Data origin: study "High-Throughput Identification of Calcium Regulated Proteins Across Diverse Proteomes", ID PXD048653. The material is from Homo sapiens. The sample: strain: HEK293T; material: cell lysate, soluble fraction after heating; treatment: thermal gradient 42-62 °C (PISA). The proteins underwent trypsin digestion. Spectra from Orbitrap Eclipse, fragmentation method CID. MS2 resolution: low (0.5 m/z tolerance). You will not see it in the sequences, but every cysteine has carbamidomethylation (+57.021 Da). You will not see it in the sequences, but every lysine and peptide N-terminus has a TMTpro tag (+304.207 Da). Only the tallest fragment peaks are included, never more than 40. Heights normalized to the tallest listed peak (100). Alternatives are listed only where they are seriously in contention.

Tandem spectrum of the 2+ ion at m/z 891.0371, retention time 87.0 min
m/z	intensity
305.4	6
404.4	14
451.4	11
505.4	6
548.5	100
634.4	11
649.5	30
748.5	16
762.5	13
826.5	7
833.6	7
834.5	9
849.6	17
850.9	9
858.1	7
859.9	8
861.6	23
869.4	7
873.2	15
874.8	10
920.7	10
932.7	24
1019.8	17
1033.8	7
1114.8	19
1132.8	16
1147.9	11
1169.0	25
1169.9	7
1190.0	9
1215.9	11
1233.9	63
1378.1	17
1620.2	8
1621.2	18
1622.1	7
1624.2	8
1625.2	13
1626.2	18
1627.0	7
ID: VTENLASLTPK
Est. probability: 0.99
Monoisotopic mass: 1780.0591 Da; Backbone bonds with an ion: 10 of 10; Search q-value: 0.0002; Protein match: Splicing factor ESS-2 homolog (ESS2, Q96DF8); Order not shown by the fragments: none
Explained peaks:
b1 404.4
y1 451.4
b2 505.4
y2 548.5
b3 634.4
y3 649.5
b4 748.5
y4 762.5
a5 833.6
y5 849.6
b5 861.6
y6 920.7
b6 932.7
b7 1019.8
y7 1033.8
b8-H2O 1114.8
b8 1132.8
y8 1147.9
b9-H2O 1215.9
b9 1233.9
y10 1378.1